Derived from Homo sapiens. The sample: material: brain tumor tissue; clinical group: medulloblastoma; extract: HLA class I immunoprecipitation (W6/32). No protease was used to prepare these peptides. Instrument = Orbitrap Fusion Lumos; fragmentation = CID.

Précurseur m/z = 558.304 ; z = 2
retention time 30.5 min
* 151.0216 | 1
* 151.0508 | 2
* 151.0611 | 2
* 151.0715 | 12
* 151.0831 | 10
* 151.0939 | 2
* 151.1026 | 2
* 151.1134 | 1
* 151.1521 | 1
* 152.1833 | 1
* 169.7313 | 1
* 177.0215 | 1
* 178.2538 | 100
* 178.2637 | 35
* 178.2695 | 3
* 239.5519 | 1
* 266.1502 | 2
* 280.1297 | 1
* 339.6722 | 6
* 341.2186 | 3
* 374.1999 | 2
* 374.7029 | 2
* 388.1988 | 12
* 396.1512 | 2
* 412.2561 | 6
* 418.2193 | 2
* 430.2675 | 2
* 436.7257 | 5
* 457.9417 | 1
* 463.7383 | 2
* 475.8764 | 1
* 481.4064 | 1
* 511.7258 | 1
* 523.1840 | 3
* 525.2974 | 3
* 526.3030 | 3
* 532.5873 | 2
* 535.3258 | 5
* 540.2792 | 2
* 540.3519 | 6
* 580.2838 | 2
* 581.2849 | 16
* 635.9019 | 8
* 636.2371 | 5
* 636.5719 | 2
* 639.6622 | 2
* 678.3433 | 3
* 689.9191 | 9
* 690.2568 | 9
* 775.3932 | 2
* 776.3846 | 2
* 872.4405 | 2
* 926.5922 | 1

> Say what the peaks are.
y3 = 341.2186, y5 = 535.3258, b3 = 418.2193, b4 = 581.2849, b5 = 678.3433, b5^2+ = 339.6722, b6 = 775.3932, b6^2+ = 388.1988, b7 = 872.4405, b7^2+ = 436.7257

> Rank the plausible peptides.
NRFYPPPPK
Assignment confidence: near certain, 99%

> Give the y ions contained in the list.
y3 and y5.

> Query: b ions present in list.
b3, b4, b5, b6 and b7.